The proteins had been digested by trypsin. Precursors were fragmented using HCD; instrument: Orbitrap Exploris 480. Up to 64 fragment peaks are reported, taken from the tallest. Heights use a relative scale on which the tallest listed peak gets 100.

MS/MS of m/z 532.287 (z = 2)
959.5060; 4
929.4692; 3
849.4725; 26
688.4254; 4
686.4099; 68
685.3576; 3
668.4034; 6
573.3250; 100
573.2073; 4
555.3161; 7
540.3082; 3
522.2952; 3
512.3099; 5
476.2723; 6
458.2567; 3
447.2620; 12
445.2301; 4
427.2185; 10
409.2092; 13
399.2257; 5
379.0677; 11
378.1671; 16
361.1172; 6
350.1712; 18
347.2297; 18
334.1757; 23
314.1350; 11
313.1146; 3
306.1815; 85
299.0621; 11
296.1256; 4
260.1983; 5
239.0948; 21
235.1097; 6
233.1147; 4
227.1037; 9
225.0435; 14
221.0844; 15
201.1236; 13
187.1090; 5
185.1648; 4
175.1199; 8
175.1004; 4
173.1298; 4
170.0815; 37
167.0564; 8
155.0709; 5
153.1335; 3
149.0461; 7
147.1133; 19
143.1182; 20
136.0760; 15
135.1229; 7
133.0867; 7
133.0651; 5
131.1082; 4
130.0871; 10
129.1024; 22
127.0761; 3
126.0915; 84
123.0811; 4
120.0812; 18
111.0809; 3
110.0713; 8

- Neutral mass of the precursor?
  The m/z less the proton mass (1.00728), all multiplied by 2, is 1062.559 Da.

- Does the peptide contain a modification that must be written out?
  Yes, it is modified: malonylation on K1.

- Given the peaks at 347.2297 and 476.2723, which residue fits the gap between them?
  The interval measures 129.0426 and matches glutamate (E), residue mass 129.0426.

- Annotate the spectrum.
  129.1024 -> y1-H2O | 130.0871 -> y1-NH3 | 136.0760 -> imm(Y) | 147.1133 -> y1 | 187.1090 -> a1 | 260.1983 -> y2 | 296.1256 -> internal PES-H2O | 314.1350 -> internal PES | 347.2297 -> y3 | 350.1712 -> a2 | 378.1671 -> b2 | 427.2185 -> internal LPES | 476.2723 -> y4 | 555.3161 -> y5-H2O | 573.3250 -> y5 | 668.4034 -> y6-H2O | 686.4099 -> y6 | 849.4725 -> y7

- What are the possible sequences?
  K[Malonyl]YLPESLK
Conf.: 0.99
Other possibilities: none